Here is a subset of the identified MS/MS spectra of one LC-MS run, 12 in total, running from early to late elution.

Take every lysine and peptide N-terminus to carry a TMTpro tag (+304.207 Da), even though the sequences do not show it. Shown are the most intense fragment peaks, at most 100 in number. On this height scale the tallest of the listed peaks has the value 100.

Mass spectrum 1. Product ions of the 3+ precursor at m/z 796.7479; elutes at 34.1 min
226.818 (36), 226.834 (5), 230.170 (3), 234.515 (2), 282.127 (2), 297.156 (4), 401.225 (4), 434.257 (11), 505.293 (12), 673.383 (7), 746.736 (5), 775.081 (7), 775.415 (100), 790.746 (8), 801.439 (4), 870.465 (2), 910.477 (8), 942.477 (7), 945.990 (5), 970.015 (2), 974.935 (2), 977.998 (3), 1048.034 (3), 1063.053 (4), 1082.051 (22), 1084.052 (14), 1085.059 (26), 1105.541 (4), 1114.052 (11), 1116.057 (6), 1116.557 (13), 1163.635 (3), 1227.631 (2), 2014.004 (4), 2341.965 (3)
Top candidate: EAPAQATSTGGEKEM[+15.9949]TR
How sure: 0.90
Theoretical neutral mass: 2387.2248 Da | Mass error: -1.2 ppm | Explained intensity: 49% | Backbone bonds with an ion: 5 of 16 | From protein: carbonic anhydrase (Bd1735, Q6MMA1)
What each peak is: 775.415 is parent-CH4SO+++, 505.293 is b2+, 434.257 is b1+, 910.477 is y15-CH4SO++, 790.746 is parent-H2O+++, 942.477 is y15++, 673.383 is b4+, 945.990 is y16-CH4SO++, 801.439 is b5+, 1163.635 is y8-CH4SO+, 1048.034 is b15-H2O++, 977.998 is y16++, 1227.631 is y8+

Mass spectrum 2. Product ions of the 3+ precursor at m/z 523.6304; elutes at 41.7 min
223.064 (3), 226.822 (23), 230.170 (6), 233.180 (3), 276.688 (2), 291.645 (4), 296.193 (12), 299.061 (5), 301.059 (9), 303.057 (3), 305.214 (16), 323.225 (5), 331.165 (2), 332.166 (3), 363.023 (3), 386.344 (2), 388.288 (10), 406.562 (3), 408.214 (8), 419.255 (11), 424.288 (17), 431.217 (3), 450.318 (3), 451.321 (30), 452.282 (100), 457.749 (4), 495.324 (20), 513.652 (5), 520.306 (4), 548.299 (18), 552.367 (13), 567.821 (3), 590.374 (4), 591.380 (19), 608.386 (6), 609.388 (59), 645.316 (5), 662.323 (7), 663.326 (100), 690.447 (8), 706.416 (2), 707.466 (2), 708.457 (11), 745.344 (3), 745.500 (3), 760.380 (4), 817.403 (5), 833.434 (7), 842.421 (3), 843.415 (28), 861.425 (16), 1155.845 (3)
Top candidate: NEDPTVGTK
How sure: 0.99
Theoretical neutral mass: 1567.8703 Da | Mass error: -0.6 ppm | Explained intensity: 56% | Backbone bonds with an ion: 8 of 8 | From protein: Major outer membrane protein (Bd0427, Q6MQN4)
What each peak is: 663.326 is b3+, 609.388 is y3+, 451.321 is y1+, 843.415 is b5-H2O+, 591.380 is y3-H2O+, 548.299 is b2+, 305.214 is tag ion, 861.425 is b5+, 552.367 is y2+, 296.193 is y3-H2O++, 419.255 is b1+, 708.457 is y4+, 690.447 is y4-H2O+, 833.434 is a5+, 645.316 is b3-H2O+, 520.306 is a2+, 760.380 is b4+, 276.688 is y2++

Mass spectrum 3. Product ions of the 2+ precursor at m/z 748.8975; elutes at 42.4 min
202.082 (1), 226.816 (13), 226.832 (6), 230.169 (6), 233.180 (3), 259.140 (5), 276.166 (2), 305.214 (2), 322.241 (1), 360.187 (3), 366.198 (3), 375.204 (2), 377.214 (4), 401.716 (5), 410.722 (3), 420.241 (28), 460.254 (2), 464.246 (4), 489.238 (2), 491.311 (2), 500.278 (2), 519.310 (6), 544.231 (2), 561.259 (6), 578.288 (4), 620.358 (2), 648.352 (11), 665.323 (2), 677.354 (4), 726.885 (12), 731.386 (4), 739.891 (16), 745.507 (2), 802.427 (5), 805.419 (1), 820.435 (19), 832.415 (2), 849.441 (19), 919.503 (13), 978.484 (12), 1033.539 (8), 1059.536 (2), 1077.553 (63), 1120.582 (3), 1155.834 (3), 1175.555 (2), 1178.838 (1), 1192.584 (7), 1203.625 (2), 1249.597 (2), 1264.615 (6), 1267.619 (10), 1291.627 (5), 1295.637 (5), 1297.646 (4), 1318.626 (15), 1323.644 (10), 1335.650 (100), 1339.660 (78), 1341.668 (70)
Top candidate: DVETAVNSTTR
How sure: 0.99
Theoretical neutral mass: 1495.7803 Da | Mass error: +0.1 ppm | Explained intensity: 39% | Backbone bonds with an ion: 8 of 10 | From protein: Dihydroorotase (pyrC, Q6MJT0)
What each peak is: 1077.553 is y10+, 420.241 is b1+, 820.435 is b5+, 849.441 is y8+, 739.891 is parent-H2O++, 919.503 is b6+, 978.484 is y9+, 648.352 is b3+, 1033.539 is b7+, 519.310 is b2+, 561.259 is y5-NH3+, 802.427 is b5-H2O+, 259.140 is y2-NH3+, 731.386 is b4-H2O+, 578.288 is y5+, 464.246 is y4+, 677.354 is y6+, 377.214 is y3+, 1120.582 is b8+, 360.187 is y3-NH3+, 276.166 is y2+, 620.358 is a3+, 1059.536 is y10-H2O+, 305.214 is tag ion, 1203.625 is b9-H2O+, 832.415 is y8-NH3+, 491.311 is a2+

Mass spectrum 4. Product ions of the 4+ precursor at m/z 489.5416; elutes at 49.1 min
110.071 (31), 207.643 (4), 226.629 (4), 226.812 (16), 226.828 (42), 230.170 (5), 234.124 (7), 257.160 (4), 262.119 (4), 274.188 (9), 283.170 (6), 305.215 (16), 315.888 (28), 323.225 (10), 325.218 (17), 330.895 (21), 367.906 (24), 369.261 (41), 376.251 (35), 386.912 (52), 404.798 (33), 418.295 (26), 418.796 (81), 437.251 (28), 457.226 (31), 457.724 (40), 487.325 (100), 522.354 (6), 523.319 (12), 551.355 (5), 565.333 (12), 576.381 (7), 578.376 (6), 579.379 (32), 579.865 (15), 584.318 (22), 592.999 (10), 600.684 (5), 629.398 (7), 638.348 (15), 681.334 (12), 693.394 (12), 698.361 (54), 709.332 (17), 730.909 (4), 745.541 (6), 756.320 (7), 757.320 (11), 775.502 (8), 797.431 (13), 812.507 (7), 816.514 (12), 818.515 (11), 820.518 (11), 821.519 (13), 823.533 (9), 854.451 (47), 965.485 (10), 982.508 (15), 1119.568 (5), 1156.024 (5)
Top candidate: KVHQGVNFYVR
How sure: 0.99
Theoretical neutral mass: 1954.1398 Da | Mass error: -1.3 ppm | Explained intensity: 54% | Backbone bonds with an ion: 9 of 10 | From protein: ABC-type organic solvent resistance transport system ATP-binding protein (Bd3412, Q6MHX2)
What each peak is: 487.325 is b3++, 418.796 is b2++, 698.361 is y5+, 386.912 is b5+++, 854.451 is y7+, 369.261 is b1++, 110.071 is H immonium, 437.251 is y3+, 367.906 is b4+++, 584.318 is y4+, 325.218 is b3+++, 305.215 is tag ion, 982.508 is y8+, 579.865 is b5++, 797.431 is y6+, 681.334 is y5-NH3+, 965.485 is y8-NH3+, 274.188 is y2+, 629.398 is b6++, 234.124 is internal-NF-CO, 1119.568 is y9+, 551.355 is b4++, 257.160 is y2-NH3+, 262.119 is internal-NF

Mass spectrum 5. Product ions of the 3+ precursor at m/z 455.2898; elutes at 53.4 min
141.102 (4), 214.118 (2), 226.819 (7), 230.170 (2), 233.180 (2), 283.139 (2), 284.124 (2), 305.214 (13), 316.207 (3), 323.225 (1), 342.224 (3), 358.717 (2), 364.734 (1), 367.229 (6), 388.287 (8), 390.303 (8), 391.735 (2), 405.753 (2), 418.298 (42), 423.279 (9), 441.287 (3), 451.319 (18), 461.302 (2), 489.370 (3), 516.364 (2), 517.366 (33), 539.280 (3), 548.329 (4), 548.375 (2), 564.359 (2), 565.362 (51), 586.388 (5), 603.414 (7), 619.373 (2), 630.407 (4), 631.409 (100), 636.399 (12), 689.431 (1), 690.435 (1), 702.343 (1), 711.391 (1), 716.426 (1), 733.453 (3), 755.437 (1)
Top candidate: LVNPANK
How sure: 0.99
Theoretical neutral mass: 1362.8480 Da | Mass error: -0.3 ppm | Explained intensity: 79% | Backbone bonds with an ion: 6 of 6 | From protein: succinate dehydrogenase (sdhA, Q6MRQ0)
What each peak is: 631.409 is b3+, 565.362 is y2+, 418.298 is b1+, 517.366 is b2+, 451.319 is y1+, 305.214 is tag ion, 636.399 is y3+, 390.303 is a1+, 603.414 is a3+, 367.229 is y4++, 489.370 is a2+, 733.453 is y4+, 283.139 is internal-NPA, 214.118 is internal-VN, 619.373 is y3-NH3+, 358.717 is y4-NH3++, 716.426 is y4-NH3+

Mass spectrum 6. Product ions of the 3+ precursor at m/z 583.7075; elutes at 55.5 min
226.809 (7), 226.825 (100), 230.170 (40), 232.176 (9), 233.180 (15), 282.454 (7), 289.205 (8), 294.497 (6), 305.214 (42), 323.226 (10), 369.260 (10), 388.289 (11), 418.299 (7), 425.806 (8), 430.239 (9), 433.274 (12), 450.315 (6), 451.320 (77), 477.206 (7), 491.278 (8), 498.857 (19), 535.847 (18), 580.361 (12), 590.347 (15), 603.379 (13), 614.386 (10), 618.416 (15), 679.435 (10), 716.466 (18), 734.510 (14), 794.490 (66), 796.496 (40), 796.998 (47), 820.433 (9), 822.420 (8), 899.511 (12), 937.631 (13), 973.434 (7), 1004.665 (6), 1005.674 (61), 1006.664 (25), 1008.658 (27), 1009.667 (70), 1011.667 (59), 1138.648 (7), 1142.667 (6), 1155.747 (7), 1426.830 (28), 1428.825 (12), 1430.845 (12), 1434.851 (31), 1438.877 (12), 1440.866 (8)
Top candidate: KLGYVEK
How sure: 0.90
Theoretical neutral mass: 1748.1018 Da | Mass error: -0.6 ppm | Explained intensity: 17% | Backbone bonds with an ion: 5 of 6 | From protein: 2-oxoadipate dioxygenase/decarboxylase (Bd2420, Q6MKH3)
What each peak is: 451.320 is y1+, 305.214 is tag ion, 535.847 is b4++, 580.361 is y2+, 899.511 is y5+, 369.260 is b1++, 679.435 is y3+, 425.806 is b2++

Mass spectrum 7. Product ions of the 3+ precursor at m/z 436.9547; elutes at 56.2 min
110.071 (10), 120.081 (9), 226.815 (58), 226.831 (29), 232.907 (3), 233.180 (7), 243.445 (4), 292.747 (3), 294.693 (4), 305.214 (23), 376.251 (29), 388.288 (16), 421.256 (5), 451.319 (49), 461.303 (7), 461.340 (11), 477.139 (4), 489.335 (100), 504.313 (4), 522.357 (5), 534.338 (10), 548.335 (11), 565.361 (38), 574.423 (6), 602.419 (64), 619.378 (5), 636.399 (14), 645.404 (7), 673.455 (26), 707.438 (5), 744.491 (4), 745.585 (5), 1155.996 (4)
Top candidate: ALIAANK
How sure: 0.99
Theoretical neutral mass: 1307.8422 Da | Mass error: +0.0 ppm | Explained intensity: 67% | Backbone bonds with an ion: 6 of 6 | From protein: Sigma factor sigB regulation protein rsbU (rsbU, Q6MKI6)
What each peak is: 489.335 is b2+, 602.419 is b3+, 451.319 is y1+, 565.361 is y2+, 376.251 is b1+, 673.455 is b4+, 305.214 is tag ion, 636.399 is y3+, 548.335 is y2-NH3+, 461.340 is a2+, 574.423 is a3+, 619.378 is y3-NH3+, 707.438 is y4+, 744.491 is b5+

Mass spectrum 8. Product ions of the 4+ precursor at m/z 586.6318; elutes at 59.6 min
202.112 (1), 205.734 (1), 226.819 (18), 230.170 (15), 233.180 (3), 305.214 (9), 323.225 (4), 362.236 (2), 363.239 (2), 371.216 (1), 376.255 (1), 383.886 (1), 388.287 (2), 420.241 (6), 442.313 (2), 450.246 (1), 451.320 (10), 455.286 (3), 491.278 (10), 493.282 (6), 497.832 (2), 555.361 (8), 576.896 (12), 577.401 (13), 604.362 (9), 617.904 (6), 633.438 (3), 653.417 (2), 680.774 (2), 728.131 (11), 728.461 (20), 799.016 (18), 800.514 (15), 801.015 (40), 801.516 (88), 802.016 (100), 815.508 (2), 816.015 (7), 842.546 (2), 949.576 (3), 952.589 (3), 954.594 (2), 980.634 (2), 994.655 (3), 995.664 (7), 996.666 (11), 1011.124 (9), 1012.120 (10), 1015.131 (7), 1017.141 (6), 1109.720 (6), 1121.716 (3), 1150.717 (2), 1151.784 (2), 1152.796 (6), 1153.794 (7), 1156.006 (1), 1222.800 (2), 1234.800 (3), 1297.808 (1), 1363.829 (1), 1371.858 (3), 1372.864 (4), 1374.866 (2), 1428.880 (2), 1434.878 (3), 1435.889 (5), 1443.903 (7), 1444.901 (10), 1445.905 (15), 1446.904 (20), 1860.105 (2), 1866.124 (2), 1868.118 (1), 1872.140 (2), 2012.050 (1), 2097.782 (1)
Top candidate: DKGIVLPEKK
How sure: 0.90
Theoretical neutral mass: 2342.5043 Da | Mass error: -2.7 ppm | Explained intensity: 10% | Backbone bonds with an ion: 6 of 9 | From protein: NADH-quinone oxidoreductase subunit C/D (nuoC, Q6MIR5)
What each peak is: 451.320 is y1+, 305.214 is tag ion, 555.361 is y4++, 617.904 is b6++, 1109.720 is y4+, 420.241 is b1+, 1234.800 is b6+, 1121.716 is b5+, 994.655 is y3-H2O+, 455.286 is b3++, 442.313 is y2++, 497.832 is y3-H2O++, 1222.800 is y5+

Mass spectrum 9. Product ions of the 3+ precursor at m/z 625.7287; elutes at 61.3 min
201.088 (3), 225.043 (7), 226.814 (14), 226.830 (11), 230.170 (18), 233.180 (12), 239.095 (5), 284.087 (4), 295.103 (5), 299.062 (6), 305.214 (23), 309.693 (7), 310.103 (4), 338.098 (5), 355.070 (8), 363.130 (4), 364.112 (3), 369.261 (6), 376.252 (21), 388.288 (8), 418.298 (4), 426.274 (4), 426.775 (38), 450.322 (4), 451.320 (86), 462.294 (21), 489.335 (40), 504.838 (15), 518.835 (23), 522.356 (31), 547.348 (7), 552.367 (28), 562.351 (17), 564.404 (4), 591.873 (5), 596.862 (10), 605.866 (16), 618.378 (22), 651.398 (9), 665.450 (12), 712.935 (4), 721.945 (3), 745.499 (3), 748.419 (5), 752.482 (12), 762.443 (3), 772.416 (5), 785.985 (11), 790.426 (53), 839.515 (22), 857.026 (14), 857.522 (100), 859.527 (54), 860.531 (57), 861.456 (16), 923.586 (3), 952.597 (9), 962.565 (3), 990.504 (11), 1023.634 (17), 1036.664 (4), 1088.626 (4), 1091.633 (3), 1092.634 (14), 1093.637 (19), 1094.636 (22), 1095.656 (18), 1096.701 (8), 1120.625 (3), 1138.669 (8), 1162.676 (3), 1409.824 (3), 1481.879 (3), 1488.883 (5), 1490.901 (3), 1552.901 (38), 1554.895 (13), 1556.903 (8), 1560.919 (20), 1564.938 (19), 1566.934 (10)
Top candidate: KDALSSLTK
How sure: 0.99
Theoretical neutral mass: 1874.1658 Da | Mass error: -0.8 ppm | Explained intensity: 30% | Backbone bonds with an ion: 8 of 8 | From protein: oxoglutarate dehydrogenase (succinyl-transferring) (sucA, Q6MJP2)
What each peak is: 451.320 is y1+, 426.775 is b2++, 552.367 is y2+, 305.214 is tag ion, 518.835 is b4++, 839.515 is y5+, 462.294 is b3++, 1023.634 is y7+, 562.351 is b5++, 605.866 is b6++, 665.450 is y3+, 752.482 is y4+, 596.862 is b6-H2O++, 952.597 is y6+, 1138.669 is y8+, 369.261 is b1++, 712.935 is b8++, 1036.664 is b4+, 923.586 is b3+

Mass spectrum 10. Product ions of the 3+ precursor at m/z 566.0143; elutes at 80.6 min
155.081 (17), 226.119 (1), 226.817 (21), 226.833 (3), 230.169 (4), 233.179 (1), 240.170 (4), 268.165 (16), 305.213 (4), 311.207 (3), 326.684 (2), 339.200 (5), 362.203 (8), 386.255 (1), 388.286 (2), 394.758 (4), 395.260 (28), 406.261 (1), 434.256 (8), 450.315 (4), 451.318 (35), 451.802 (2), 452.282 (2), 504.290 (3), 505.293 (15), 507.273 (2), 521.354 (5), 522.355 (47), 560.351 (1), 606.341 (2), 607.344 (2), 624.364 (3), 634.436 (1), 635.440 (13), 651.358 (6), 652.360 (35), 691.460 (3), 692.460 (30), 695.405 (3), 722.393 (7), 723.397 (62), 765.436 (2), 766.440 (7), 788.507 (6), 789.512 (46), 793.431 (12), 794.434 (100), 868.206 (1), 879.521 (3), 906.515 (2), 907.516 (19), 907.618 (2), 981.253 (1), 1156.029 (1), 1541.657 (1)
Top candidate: EAFAAIPGLAK
How sure: 0.99
Theoretical neutral mass: 1695.0216 Da | Mass error: -0.3 ppm | Explained intensity: 81% | Backbone bonds with an ion: 10 of 10 | From protein: Transketolase-like pyrimidine-binding domain-containing protein (Bd3475, Q6MHR5)
What each peak is: 794.434 is b5+, 723.397 is b4+, 522.355 is y2+, 789.512 is y5+, 451.318 is y1+, 652.360 is b3+, 692.460 is y4+, 395.260 is y5++, 907.516 is b6+, 155.081 is internal-PG, 268.165 is internal-IPG, 505.293 is b2+, 635.440 is y3+, 434.256 is b1+, 766.440 is a5+, 339.200 is internal-AIPG, 305.213 is tag ion, 879.521 is a6+, 695.405 is a4+, 624.364 is a3+, 451.802 is y6++, 406.261 is a1+

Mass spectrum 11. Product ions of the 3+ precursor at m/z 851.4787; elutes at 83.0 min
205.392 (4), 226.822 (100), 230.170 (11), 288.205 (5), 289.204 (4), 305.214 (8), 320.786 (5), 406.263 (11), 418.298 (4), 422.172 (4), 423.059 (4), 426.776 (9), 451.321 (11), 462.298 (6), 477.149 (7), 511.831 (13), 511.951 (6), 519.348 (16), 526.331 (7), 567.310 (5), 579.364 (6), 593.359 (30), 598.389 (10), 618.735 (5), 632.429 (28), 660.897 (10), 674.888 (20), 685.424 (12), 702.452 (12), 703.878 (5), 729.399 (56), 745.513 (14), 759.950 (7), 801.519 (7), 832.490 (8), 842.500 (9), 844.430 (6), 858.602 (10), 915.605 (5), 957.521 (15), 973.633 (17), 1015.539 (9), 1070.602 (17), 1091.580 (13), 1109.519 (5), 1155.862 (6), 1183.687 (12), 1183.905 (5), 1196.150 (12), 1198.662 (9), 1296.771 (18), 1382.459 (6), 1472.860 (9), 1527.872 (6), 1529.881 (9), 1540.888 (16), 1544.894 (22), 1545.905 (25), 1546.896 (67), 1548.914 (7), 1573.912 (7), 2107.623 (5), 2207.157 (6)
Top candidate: KDAVYYLGSDFSFK
How sure: 0.99
Theoretical neutral mass: 2551.4144 Da | Mass error: -0.1 ppm | Explained intensity: 18% | Backbone bonds with an ion: 11 of 13 | From protein: Electron transfer flavoprotein-ubiquinone oxidoreductase (etf-QO, Q6MPB3)
What each peak is: 593.359 is b5++, 674.888 is b6++, 511.831 is b4++, 1091.580 is y7+, 685.424 is y3+, 451.321 is y1+, 598.389 is y2+, 426.776 is b2++, 305.214 is tag ion, 832.490 is y4+, 759.950 is b8++, 462.298 is b3++

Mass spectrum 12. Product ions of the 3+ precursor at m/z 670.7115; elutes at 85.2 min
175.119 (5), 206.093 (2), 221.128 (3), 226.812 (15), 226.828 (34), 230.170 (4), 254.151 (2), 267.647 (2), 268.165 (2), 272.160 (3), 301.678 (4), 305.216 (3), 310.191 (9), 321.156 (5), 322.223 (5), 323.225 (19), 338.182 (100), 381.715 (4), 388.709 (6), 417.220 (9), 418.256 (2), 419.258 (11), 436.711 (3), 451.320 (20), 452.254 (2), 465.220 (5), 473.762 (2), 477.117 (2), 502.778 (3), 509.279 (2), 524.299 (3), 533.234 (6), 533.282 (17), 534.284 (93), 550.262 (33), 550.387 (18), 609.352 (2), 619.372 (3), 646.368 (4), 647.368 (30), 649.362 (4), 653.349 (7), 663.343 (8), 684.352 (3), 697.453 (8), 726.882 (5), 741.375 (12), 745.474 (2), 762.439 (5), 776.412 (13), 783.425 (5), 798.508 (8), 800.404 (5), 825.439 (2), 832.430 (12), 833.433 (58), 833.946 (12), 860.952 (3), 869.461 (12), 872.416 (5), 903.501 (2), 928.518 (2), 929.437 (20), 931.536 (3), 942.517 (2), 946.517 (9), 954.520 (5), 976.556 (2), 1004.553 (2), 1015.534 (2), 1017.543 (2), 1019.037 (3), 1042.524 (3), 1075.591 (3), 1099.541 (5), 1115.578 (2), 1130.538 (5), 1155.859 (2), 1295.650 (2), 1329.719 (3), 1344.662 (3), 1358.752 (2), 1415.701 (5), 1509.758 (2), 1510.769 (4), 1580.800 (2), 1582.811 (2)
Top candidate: SEYGMGLGLTFVK
How sure: 0.90
Theoretical neutral mass: 2009.1153 Da | Mass error: -1.3 ppm | Explained intensity: 14% | Backbone bonds with an ion: 10 of 12 | From protein: histidine kinase (ragB, Q6MHZ1)
What each peak is: 451.320 is y1+, 929.437 is b6+, 550.387 is y2+, 741.375 is b4+, 697.453 is y3+, 798.508 is y4+, 1099.541 is b8+, 872.416 is b5+, 1042.524 is b7+, 684.352 is b3+, 305.216 is tag ion, 1295.650 is b10-H2O+

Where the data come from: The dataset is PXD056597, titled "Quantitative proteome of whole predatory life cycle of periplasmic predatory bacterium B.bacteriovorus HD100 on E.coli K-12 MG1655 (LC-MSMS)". The analysed material came from Bdellovibrio bacteriovorus HD100. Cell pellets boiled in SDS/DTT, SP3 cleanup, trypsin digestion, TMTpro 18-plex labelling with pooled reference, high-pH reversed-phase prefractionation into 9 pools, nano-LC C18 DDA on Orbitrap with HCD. Experimental condition: strain: HD100 and K-12 MG1655; material: cell pellet; genotype: wild type; medium: Ca/HEPES buffer. Digest: trypsin. Instrument of acquisition: Orbitrap Fusion Lumos.